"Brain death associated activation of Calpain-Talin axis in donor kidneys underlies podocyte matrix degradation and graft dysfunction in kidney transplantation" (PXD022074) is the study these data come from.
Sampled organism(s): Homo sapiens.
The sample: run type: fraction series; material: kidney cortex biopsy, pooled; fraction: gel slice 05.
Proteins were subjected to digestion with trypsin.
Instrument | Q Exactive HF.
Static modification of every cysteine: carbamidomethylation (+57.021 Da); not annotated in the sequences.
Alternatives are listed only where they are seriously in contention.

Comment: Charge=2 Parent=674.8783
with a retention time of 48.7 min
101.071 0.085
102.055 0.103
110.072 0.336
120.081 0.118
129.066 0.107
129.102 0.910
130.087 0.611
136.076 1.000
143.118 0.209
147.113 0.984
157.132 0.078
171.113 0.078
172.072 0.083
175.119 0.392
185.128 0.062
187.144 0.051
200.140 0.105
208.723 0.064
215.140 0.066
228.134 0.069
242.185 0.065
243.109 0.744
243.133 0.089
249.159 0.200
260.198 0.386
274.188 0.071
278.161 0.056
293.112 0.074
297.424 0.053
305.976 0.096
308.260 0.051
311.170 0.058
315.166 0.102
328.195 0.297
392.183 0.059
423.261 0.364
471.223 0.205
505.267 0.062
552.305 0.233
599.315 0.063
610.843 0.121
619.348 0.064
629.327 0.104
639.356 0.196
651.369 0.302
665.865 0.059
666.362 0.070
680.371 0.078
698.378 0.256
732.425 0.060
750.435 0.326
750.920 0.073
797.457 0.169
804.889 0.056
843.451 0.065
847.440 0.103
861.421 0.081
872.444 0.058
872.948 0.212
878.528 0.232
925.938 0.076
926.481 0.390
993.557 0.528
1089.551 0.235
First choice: AGNLDKVVEYLK (99%)
Modified residues: none
Molecular formula: C61H101N15O19
Calculated monoisotopic mass: 1347.7398 Da
Error: +1.7 ppm
Explained intensity: 73%
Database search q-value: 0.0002
From protein: Ankyrin-2 (ANK2, Q01484)
Position in protein: 41-52
Precursor neutral mass: 1347.742 Da
Order not shown by the fragments: none
Peak annotations:
101.071: a2
102.055: immonium E
129.066: b2
129.102: y1-H2O
130.087: y1-NH3
136.076: immonium Y
147.113: y1
172.072: internal GN
200.140: internal NL-CO
228.134: internal NL
242.185: y2-H2O
243.109: b3
260.198: y2
293.112: internal EY
392.183: internal VEY
423.261: y3
471.223: b5
505.267: internal VEYL
552.305: y4
599.315: b6
610.843: y10++
639.356: y11++
651.369: y5
665.865: prec-H2O++
666.362: prec-NH3++
680.371: b7-H2O
698.378: b7
732.425: y6-H2O
750.435: y6
797.457: b8
878.528: y7
926.481: b9
993.557: y8
1089.551: b10